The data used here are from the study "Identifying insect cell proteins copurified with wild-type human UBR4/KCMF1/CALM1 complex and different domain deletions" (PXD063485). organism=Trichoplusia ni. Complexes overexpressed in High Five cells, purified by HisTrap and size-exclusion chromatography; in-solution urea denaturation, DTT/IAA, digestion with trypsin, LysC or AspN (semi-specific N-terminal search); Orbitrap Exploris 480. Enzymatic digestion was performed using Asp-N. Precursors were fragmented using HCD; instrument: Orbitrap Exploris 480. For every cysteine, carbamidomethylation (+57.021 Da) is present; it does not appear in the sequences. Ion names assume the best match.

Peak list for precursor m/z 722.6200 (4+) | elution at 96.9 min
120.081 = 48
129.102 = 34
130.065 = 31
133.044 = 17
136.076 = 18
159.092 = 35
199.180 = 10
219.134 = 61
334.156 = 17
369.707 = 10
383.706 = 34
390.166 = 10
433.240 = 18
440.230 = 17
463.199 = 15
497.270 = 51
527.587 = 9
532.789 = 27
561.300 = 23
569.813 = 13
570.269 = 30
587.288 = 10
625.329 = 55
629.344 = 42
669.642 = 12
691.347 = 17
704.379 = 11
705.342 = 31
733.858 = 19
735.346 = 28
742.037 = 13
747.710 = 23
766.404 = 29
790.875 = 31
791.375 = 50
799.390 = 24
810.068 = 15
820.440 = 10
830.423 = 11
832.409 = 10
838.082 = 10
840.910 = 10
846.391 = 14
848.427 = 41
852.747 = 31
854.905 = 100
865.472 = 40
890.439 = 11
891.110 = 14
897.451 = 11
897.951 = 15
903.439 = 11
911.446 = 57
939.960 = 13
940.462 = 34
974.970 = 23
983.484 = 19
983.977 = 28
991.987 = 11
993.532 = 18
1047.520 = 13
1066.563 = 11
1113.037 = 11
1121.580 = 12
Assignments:
219.13 → y2 +IS
1066.56 → y9
629.34 → b5
766.40 → b6 +H
383.71 → b6++
865.47 → b7 +V
433.24 → b7++
993.53 → b8 +Q
497.27 → b8++
532.79 → b9++ +A
1121.58 → b10 +G
561.30 → b10++
625.33 → b11++ +Q
705.34 → b12++ +C
733.86 → b13++ +G
790.88 → b14++ +N
527.59 → b14+++
854.91 → b15++ +Q
570.27 → b15+++
911.45 → b16++ +I
939.96 → b17++ +G
983.48 → b18++ +S
1047.52 → b19++ +K
747.71 → b20+++ +F
852.75 → b22+++ +WE
890.44 → b23+++ +I
903.44 → y16-H2O++
846.39 → b15-NH3++
974.97 → b18-NH3++
334.16 → FW internal
463.20 → FWE internal
120.08 → immonium F
133.04 → immonium C(cam)
159.09 → immonium W
791.38 → b14++ iso1
983.98 → b18++ iso1
Leading candidate: MREIVHVQAGQCGNQIGSKFWEIIS
Posterior probability: 0.90
Not ruled out: none
Chemical formula: C126H199N37O37S2 | Calculated monoisotopic mass: 2886.4269 Da | Precursor mass error: +8.3 ppm | Matched intensity: 70% | Cleavages seen: 18 of 24 | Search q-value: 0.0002 | Source protein: Tubulin beta chain (LOC113508948, A0A7E5X5Y1)